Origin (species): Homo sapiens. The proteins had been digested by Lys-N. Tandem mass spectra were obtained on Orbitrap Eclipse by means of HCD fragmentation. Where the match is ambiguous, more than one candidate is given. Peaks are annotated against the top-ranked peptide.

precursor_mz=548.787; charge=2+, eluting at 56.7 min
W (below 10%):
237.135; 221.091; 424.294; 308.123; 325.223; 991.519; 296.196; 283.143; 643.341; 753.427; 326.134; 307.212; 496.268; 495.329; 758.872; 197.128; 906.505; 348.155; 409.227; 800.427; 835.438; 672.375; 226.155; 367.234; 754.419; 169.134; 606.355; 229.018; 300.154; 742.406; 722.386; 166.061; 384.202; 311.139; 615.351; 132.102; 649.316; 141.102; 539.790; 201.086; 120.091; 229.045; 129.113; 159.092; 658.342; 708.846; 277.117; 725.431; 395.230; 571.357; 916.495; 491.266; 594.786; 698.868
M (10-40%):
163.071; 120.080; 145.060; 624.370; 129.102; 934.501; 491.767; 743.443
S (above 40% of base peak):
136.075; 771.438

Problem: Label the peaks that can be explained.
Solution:
immonium F 120.080
immonium Y 136.075
y2-H2O 145.060
y2 163.071
internal-PV-CO 169.134
internal-PV 197.128
internal-AE 201.086
internal-YG 221.091
b2 226.155
internal-EF 277.117
internal-FY-CO 283.143
internal-PVV 296.196
internal-VAE 300.154
b3-H2O 307.212
y3-H2O 308.123
internal-FY 311.139
b3 325.223
y3 326.134
internal-AEF 348.155
internal-PVVA 367.234
b4 424.294
b5 495.329
b9(2+) 496.268
b6-H2O 606.355
b6 624.370
internal-PVVAEF 643.341
a7 743.443
b7-H2O 753.427
b7-NH3 754.419
b7 771.438
a8 906.505
b8-H2O 916.495
b8 934.501
b9 991.519

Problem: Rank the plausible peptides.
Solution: KPVVAEFYGS
Est. probability: 99%
Also possible: n/a